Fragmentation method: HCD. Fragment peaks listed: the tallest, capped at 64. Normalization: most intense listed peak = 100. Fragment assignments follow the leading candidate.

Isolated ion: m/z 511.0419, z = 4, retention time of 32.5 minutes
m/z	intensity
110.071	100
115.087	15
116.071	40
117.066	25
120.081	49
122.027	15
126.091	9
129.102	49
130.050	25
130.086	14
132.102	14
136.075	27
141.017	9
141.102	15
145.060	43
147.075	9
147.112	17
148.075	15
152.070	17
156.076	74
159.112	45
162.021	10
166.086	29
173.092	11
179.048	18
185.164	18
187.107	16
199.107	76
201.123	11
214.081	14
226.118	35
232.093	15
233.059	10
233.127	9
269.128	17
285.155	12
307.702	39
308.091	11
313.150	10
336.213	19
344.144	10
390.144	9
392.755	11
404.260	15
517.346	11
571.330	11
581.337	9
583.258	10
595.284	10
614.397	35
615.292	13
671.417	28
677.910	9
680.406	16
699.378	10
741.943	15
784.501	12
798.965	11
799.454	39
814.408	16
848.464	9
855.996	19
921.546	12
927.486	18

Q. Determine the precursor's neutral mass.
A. Neutral mass = 4 × (m/z − 1.00728) = 2040.138 Da.

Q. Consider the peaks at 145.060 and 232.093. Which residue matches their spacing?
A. They sit 87.033 apart, and that matches serine (S) (residue mass 87.032).

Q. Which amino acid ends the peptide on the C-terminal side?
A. K (lysine).

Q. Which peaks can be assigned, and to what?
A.
147.112  y(1) +K
404.260  y(3) +TR
517.346  y(4) +I
614.397  y(5) +P
307.702  y(5)(2+)
671.417  y(6) +G
336.213  y(6)(2+)
784.501  y(7) +L
392.755  y(7)(2+)
677.910  y(12)(2+)
741.943  y(13)(2+) +Q
799.454  y(14)(2+) +D
855.996  y(15)(2+) +I
145.060  b(2) +SG
232.093  b(3) +S
129.102  y(1)-H2O
130.086  y(1)-NH3
214.081  b(3)-H2O
313.150  b(4)-H2O
117.066  a(2)

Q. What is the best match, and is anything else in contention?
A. SGSVIDQSRVLN(deam)LGPITRK
Probability: 90%
Also possible: SGSVIDQ(deam)SRVLNLGPITRK [5%]
Too few site-determining ions to place the modification firmly.

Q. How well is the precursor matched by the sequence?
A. Using the theoretical m/z of 511.0405, one obtains an error of +2.8 ppm.

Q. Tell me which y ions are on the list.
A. y1, y3, y4, y5, y6, y7, y12, y13, y14 and y15.